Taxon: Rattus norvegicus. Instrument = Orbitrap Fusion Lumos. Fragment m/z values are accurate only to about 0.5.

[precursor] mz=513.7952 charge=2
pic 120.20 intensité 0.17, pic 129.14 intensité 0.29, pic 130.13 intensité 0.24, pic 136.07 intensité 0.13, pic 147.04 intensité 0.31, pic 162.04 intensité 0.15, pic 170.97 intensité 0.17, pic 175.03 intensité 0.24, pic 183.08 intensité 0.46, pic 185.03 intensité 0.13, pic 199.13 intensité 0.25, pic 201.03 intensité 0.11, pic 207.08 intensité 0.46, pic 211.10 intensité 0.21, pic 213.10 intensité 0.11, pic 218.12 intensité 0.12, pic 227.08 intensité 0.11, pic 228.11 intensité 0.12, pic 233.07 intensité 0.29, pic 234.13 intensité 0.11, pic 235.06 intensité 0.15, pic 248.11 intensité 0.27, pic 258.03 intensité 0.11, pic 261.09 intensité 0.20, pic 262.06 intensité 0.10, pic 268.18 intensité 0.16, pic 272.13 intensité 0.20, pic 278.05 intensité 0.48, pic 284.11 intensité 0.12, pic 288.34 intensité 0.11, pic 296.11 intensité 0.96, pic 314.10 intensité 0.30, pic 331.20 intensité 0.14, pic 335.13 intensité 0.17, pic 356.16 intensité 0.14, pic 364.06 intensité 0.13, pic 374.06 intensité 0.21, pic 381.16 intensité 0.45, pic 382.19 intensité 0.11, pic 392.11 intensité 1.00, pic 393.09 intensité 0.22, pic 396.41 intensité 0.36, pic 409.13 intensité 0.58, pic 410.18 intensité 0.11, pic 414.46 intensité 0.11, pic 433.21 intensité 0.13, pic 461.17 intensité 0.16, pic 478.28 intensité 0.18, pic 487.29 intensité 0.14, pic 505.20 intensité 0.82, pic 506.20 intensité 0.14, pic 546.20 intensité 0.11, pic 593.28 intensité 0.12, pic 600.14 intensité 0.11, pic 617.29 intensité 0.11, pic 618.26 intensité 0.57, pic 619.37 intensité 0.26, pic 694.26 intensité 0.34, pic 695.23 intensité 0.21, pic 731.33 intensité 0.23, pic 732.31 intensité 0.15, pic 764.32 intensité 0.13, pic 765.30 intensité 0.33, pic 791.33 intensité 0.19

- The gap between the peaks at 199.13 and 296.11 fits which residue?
  Subtraction gives 96.98, which matches the residue mass of proline (P) (97.05).

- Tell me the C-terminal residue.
  K, that is, lysine.

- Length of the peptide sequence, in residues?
  10 residues long.

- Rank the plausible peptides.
  [-17.0265]-QSPLLIGSTK [0.99]

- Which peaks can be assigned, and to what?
  y1 (147.04) | a2 (170.97) | b2 (199.13) | y2 (248.11) | b3-18 (278.05) | b3 (296.11) | y3 (335.13) | a4 (381.16) | y4 (392.11) | y4 isotope (393.09) | b4 (409.13) | b4 isotope (410.18) | y5 (505.20) | y5 isotope (506.20) | b6-18 (617.29) | y6 (618.26) | y6 isotope (619.37) | y7 (731.33)

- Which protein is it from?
  Fatty acid synthase (Fasn, P12785), residues 317 to 326.

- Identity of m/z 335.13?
  m/z 335.13 is identified as y3, representing the last 3 residues (STK), charge 1+.

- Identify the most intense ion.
  Peak at m/z 392.11, assigned y4: the last 4 residues (GSTK), charge 1+.